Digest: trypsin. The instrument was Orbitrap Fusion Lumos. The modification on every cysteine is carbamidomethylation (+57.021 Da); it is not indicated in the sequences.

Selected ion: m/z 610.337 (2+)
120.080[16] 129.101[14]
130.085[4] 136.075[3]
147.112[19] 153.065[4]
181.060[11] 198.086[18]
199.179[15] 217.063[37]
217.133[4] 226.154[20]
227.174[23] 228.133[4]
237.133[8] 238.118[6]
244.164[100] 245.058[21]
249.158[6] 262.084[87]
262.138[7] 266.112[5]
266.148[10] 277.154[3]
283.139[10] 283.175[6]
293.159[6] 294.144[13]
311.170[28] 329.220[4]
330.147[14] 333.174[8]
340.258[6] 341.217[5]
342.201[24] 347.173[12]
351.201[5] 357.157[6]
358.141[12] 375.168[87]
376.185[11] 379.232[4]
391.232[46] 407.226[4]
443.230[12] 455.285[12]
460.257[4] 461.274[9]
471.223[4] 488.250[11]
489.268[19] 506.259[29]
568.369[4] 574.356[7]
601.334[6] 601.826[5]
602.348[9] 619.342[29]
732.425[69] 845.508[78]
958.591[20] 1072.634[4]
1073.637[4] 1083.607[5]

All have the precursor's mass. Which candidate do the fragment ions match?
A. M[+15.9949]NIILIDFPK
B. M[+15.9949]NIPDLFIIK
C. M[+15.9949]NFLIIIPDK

Result: A, M[+15.9949]NIILIDFPK. Ion matches (b and y): 13 for A, 6 for B and 5 for C.

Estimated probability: 99%
Ion assignments:
120.08 → immonium F
129.10 → y1-H2O
130.09 → y1-NH3
147.11 → y1
198.09 → b2-CH4SO
199.18 → int II-CO
226.15 → y2-H2O
227.17 → int II
228.13 → int NI
244.16 → y2
245.06 → b2-NH3
262.08 → b2
311.17 → b3-CH4SO
340.26 → int IIL
341.22 → int NII
342.20 → int LID
347.17 → a3
357.16 → b3-H2O
358.14 → b3-NH3
375.17 → b3
376.19 → int IDF
391.23 → y3
455.29 → int ILID
460.26 → a4
471.22 → b4-NH3
488.25 → b4
489.27 → int LIDF
506.26 → y4
601.33 → b5
601.83 → p-NH3++
619.34 → y5
732.43 → y6
845.51 → y7
958.59 → y8
1072.63 → y9
1073.64 → y9 M+1